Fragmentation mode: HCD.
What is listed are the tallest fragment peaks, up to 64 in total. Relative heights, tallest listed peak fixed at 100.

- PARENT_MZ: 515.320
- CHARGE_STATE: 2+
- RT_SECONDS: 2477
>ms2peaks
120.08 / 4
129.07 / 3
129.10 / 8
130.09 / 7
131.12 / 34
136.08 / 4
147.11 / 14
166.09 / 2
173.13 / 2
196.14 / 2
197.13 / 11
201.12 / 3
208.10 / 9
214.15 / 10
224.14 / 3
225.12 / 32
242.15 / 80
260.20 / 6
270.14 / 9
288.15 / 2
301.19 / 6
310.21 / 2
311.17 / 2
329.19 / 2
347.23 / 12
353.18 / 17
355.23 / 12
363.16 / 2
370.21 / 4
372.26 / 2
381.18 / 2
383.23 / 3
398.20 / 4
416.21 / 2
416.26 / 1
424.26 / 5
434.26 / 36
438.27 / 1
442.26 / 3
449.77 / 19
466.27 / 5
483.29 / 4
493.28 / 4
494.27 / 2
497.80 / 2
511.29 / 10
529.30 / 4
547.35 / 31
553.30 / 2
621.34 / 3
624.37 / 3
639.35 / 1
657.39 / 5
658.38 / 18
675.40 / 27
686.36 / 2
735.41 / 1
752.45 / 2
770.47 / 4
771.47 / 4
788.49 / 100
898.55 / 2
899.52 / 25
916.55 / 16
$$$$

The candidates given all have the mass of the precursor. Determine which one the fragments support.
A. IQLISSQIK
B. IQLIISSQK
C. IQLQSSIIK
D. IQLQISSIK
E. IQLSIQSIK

Best fit: D
Series b and y, matched ions: 7 for A, 7 for B, 9 for C, 11 for D and 9 for E.

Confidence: 99%
Peak labels:
  147.11 y1
  260.20 y2
  347.23 y3
  434.26 y4
  547.35 y5
  675.40 y6
  788.49 y7
  916.55 y8
  242.15 b2
  355.23 b3
  483.29 b4
  129.10 y1-18
  130.09 y1-17
  657.39 y6-18
  658.38 y6-17
  770.47 y7-18
  771.47 y7-17
  899.52 y8-17
  449.77 y8-18(2+)
  224.14 b2-18
  225.12 b2-17
  466.27 b4-17
  214.15 a2
  173.13 IS-28 internal
  201.12 IS internal
  270.14 ISS-18 internal
  288.15 ISS internal
  370.21 QLQ internal
  442.26 LQIS internal